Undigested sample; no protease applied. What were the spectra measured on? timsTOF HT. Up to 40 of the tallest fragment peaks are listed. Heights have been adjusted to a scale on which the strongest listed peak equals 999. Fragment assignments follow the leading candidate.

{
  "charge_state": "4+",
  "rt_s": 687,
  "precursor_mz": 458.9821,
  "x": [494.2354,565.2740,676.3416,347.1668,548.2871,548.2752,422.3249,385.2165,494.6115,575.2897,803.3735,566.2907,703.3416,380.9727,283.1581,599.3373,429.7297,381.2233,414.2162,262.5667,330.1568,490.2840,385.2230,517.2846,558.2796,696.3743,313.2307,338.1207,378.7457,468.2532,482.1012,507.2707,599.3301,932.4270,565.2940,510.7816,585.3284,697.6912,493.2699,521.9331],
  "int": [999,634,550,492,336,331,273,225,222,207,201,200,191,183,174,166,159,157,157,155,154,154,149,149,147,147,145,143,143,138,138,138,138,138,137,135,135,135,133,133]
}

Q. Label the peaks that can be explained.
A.
347.1668 y3 +GRD
494.2354 y4 +F
565.2740 y5 +A
803.3735 y7 +TH
932.4270 y8 +E
548.2871 b4
676.3416 b5 +Q
566.2907 b9(2+)
330.1568 b5-NH3(2+)
385.2165 internal-RID

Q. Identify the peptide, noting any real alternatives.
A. YRIDQPKETHAFGRD - high, 99%

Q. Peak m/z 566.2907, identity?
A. m/z 566.2907 is labelled b9(2+), which refers to the first 9 residues (YRIDQPKET), charge 2+.

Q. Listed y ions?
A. y3, y4, y5, y7 and y8.

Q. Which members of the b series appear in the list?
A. b4, b5 and b9.